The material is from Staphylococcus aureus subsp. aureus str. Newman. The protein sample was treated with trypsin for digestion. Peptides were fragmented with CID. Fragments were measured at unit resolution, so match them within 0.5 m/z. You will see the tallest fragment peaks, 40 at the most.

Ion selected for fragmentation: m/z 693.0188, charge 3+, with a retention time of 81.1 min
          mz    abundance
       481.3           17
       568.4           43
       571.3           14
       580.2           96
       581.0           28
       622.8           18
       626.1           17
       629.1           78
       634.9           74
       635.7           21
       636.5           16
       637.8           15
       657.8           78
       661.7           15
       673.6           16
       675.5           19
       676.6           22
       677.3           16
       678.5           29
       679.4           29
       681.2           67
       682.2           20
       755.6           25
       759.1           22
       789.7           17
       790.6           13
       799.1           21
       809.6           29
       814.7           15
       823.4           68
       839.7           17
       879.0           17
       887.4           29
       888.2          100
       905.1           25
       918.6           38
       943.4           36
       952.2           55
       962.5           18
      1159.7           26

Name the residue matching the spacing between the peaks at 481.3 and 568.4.
Taking the difference yields 87.1, in agreement with serine (S), residue mass 87.0.

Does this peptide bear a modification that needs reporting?
Affirmative: a heavy SILAC label on K9 and a heavy SILAC label on K18.

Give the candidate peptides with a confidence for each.
SSQEENQAK(+8.01)EELQSVLNK(+8.01)
P(correct): 99%
Alternatives: nothing close

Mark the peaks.
y4 = 481.3; y5 = 568.4; b11(2+) = 634.9; y11(2+) = 637.8; b6 = 675.5; y6-H2O = 678.5; y6-NH3 = 679.4; b13(2+) = 755.6; y13(2+) = 759.1; b14(2+) = 799.1; y7 = 809.6; y14-H2O(2+) = 814.7; y14(2+) = 823.4; y15(2+) = 888.2; b16(2+) = 905.1; y16(2+) = 952.2

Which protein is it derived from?
Cell division protein DivIB (ftsQ, A0A0H3KCB3), residues 414 to 431.